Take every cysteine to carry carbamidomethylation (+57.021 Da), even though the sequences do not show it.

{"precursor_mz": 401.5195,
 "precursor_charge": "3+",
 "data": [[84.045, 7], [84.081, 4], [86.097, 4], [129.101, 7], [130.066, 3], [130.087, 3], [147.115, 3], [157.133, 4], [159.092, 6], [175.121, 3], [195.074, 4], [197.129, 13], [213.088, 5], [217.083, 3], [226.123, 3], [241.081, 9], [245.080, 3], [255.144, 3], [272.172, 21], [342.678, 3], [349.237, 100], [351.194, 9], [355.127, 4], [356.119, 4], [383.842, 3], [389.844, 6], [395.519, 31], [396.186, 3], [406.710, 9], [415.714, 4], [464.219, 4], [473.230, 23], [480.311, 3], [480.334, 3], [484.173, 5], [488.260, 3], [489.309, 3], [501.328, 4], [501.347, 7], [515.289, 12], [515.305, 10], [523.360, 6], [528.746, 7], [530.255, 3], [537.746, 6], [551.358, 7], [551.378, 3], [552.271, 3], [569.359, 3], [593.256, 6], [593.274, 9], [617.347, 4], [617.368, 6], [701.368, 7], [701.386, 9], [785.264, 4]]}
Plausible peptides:
  QEDEWDKPR (prob. 99%)
Mods: none | Monoisotopic mass: 1201.5364 Da | Error: +0.3 ppm | Share of listed intensity explained: 41% | Backbone bonds with an ion: 7 of 8 | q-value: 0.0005 | Protein: Prolyl 4-hydroxylase subunit alpha-1 (P4HA1, P13674) | Protein's organism: Homo sapiens | Order not shown by the fragments: D6-K7
Ions assigned: y1 175.121, y2 272.172, y4 515.289, y5 701.368, y5++ 351.194, y6++ 415.714, y7++ 473.230, y8++ 537.746, y2-NH3 255.144, y5-NH3++ 342.678, y6-H2O++ 406.710, y7-H2O++ 464.219, y8-H2O++ 528.746, b2-NH3 241.081, b3-H2O 355.127, b4-H2O 484.173, b6-H2O 785.264, p-H2O+++ 395.519, Imm-E-H2O 84.045, Imm-K-NH3 84.081, Imm-W 159.092

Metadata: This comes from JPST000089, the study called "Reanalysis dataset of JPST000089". This one is from Homo sapiens. The sample: strain: TIG-120; material: dermal fibroblast cells. The protease used was trypsin. Mass spectrometer: TripleTOF 5600.